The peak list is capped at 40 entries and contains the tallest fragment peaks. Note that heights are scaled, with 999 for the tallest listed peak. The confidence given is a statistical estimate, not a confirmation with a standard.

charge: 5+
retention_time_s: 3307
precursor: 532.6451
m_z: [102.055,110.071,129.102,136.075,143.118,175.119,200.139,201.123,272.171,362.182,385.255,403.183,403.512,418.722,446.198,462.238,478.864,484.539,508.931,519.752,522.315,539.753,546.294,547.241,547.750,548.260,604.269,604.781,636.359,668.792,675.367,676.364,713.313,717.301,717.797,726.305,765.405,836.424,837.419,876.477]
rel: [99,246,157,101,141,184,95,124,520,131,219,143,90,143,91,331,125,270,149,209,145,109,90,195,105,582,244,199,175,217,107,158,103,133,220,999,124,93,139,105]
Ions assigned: 175.119: y1+; 272.171: y2+; 385.255: y3+; 522.315: y4+; 636.359: y5+; 765.405: y6+; 418.722: y7++; 462.238: y8++; 519.752: y9++; 548.260: y10++; 362.182: b3+; 604.269: b10++; 403.183: b10+++; 668.792: b11++; 446.198: b11+++; 726.305: b12++; 484.539: b12+++; 539.753: y10-NH3++; 717.301: b12-H2O++; 717.797: b12-NH3++; 102.055: E immonium; 110.071: H immonium
Sequence: [-17.0265]-QLHGHREHDNEDLGDSAENHLPR - 0.99
Modifications: cyclisation to pyroglutamate on the N-terminus
Elemental formula: C109H163N39O40
Calculated mass: 2658.1920 Da
Mass error: -1.1 ppm
Explained intensity: 71%
Source protein: Histidine rich calcium binding protein (Hrc, G5E8J6)
Taxon: Mus musculus
Order not shown by the fragments: Q1-H3, G4-N10

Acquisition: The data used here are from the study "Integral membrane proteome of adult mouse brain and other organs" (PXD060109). Biological source: Mus musculus. The proteins underwent trypsin digestion.